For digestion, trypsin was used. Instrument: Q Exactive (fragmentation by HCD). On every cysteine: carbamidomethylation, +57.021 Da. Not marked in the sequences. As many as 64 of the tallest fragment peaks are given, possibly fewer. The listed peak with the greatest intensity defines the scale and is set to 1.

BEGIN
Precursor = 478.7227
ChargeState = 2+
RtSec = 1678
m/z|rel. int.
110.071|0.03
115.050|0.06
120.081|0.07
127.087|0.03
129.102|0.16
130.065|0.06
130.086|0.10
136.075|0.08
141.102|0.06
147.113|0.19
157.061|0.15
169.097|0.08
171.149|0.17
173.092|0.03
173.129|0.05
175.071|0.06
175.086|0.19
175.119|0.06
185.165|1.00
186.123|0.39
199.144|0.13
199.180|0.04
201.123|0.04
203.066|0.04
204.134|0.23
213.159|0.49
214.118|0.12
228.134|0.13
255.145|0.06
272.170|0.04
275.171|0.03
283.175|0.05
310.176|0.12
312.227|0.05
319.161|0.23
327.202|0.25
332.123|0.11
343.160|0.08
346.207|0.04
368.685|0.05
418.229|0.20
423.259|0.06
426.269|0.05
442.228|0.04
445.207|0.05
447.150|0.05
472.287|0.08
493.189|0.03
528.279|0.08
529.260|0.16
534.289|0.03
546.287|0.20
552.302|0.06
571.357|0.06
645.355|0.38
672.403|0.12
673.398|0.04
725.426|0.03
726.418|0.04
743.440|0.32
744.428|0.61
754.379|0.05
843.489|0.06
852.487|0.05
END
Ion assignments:
| m/z | ion |
|---|---|
| 147.113 | y1 +K |
| 310.176 | y2 +Y |
| 423.259 | y3 +I |
| 552.302 | y4 +E |
| 754.379 | y5 +W[Oxidation] |
| 203.066 | b2 +SD |
| 129.102 | y1-H2O |
| 130.086 | y1-NH3 |
| 534.289 | y4-H2O |
| 368.685 | y5-H2O++ |
| 175.071 | a2 |
| 136.075 | Imm-Y |
Top candidate: SDW[Oxidation]EIYK, probability 40%
Precursor neutral mass: 955.431 Da